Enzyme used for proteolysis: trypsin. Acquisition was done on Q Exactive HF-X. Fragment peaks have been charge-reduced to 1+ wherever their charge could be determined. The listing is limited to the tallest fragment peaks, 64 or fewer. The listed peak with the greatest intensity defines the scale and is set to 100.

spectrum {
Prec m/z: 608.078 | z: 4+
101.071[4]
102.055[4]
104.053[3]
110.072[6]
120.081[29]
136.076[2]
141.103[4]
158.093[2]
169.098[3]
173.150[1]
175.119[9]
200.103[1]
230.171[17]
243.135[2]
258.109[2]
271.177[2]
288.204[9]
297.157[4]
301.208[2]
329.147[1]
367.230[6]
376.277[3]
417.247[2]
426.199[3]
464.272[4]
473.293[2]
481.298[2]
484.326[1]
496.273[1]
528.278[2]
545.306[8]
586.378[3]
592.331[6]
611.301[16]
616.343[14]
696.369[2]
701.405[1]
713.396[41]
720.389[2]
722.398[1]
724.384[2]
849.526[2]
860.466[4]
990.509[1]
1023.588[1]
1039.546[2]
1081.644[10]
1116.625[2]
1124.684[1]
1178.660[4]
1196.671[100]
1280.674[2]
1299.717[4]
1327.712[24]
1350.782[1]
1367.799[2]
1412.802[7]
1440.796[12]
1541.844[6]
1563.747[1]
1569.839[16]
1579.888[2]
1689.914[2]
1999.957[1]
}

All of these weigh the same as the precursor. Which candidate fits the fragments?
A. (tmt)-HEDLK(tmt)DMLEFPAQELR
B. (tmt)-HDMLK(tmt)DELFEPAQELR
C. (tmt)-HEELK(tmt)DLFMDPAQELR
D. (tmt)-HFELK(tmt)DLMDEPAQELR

A, i.e. (tmt)-HEDLK(tmt)DMLEFPAQELR.

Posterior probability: 99%
Matched peaks: 101.071 (Q immonium) | 102.055 (E immonium) | 104.053 (M immonium) | 110.072 (H immonium) | 120.081 (F immonium) | 141.103 (internal PA-CO) | 158.093 (y1-NH3) | 169.098 (internal PA) | 175.119 (y1) | 200.103 (internal AQ) | 230.171 (tag ion) | 243.135 (internal LE) | 258.109 (internal QE) | 271.177 (y2-NH3) | 288.204 (y2) | 297.157 (internal PAQ) | 329.147 (internal AQE) | 367.230 (b1) | 417.247 (y3) | 426.199 (internal PAQE) | 473.293 (internal K(tmt)D) | 496.273 (b2) | 528.278 (y4-NH3) | 545.306 (y4) | 586.378 (internal DLK(tmt)) | 611.301 (b3) | 616.343 (y5) | 696.369 (y6-NH3) | 701.405 (internal DLK(tmt)D) | 713.396 (y6) | 724.384 (b4) | 860.466 (y7) | 1081.644 (b5) | 1178.660 (b6-H2O) | 1196.671 (b6) | 1299.717 (a7) | 1327.712 (b7) | 1412.802 (a8) | 1440.796 (b8) | 1541.844 (a9) | 1569.839 (b9)